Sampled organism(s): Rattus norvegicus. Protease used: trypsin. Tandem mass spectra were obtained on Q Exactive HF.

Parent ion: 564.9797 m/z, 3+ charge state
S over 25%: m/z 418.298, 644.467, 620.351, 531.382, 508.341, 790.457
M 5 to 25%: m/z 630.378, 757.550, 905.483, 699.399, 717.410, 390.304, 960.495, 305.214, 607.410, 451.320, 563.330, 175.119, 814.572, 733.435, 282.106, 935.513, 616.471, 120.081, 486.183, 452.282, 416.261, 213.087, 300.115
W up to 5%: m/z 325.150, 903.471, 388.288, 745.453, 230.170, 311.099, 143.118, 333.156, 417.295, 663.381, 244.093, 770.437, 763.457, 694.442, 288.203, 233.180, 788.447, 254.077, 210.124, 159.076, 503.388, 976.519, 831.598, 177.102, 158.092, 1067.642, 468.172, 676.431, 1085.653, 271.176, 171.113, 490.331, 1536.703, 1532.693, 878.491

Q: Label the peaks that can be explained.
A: 120.081 (Imm-F), 143.118 (GL-CO internal), 158.092 (y1-NH3), 159.076 (SA internal), 171.113 (GL internal), 175.119 (y1), 213.087 (PD internal), 244.093 (ADG internal), 271.176 (y2-NH3), 288.203 (y2), 305.214 (intact tag), 333.156 (GFQ internal), 390.304 (a1), 416.261 (y3), 418.298 (b1), 486.183 (PDSAD internal), 563.330 (y4), 620.351 (y5), 630.378 (b3), 699.399 (b4-H2O), 717.410 (b4), 733.435 (y6), 770.437 (b5-H2O), 788.447 (b5), 790.457 (y7), 903.471 (b6), 905.483 (y8), 960.495 (b7), 976.519 (y9)

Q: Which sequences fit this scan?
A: (tmtpro)-IPDSADGLGFQIR [0.99]

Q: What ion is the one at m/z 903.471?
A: The annotation at m/z 903.471 is b6, which stands for the first 6 residues (IPDSAD), charge 1+.